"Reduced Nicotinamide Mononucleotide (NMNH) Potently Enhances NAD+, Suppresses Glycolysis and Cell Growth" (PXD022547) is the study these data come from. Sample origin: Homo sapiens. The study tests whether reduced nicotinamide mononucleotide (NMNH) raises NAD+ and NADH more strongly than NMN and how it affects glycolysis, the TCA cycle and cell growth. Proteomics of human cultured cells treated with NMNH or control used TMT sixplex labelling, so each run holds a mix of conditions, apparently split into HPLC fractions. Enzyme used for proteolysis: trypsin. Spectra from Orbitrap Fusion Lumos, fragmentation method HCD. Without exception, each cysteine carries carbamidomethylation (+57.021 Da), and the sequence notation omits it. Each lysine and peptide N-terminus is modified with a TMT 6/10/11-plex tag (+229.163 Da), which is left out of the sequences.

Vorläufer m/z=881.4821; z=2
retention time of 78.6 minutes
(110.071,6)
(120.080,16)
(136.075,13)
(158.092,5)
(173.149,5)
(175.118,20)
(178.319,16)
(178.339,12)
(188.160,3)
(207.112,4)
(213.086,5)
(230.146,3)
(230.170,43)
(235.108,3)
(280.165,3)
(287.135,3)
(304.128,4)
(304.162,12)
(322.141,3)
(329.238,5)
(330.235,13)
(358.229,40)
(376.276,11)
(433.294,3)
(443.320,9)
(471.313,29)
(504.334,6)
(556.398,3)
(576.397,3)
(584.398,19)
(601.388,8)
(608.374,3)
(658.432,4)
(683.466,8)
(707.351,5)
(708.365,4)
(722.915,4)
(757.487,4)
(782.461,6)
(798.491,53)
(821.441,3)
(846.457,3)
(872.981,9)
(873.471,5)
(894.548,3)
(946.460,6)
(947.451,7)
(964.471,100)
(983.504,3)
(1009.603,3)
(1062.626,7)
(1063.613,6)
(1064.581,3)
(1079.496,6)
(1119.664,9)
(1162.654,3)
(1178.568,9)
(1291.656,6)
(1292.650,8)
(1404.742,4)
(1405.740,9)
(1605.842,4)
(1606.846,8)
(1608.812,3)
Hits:
1) QIIVDPLSFSEER (99%)
PTMs: only the fixed ones; Calculated monoisotopic mass: 1760.9512 Da; Mass error: -0.9 ppm; Bond coverage: 7 of 12; Protein match: Catenin alpha-1 (CTNNA1, P35221); Position in protein: 288-300; Species: Homo sapiens; Observed mass: 1760.950 Da; Residues the ladder does not order: P6-E11
Peak identities: [(964.471, "y8"), (798.491, "b5"), (230.170, "cleaved tag"), (358.229, "b1"), (471.313, "b2"), (175.118, "y1"), (584.398, "b3"), (120.080, "F immonium"), (330.235, "a1"), (304.162, "y2"), (443.320, "a2"), (872.981, "parent-NH3(2+)"), (1178.568, "y10"), (1292.650, "y11+i"), (683.466, "b4"), (947.451, "y8-NH3"), (1291.656, "y11"), (946.460, "y8-H2O"), (1079.496, "y9"), (213.086, "int. DP"), (158.092, "y1-NH3"), (207.112, "int. SF-CO"), (1404.742, "y12"), (304.128, "int. SFS-H2O"), (322.141, "int. SFS"), (287.135, "y2-NH3"), (235.108, "int. SF"), (556.398, "a3")]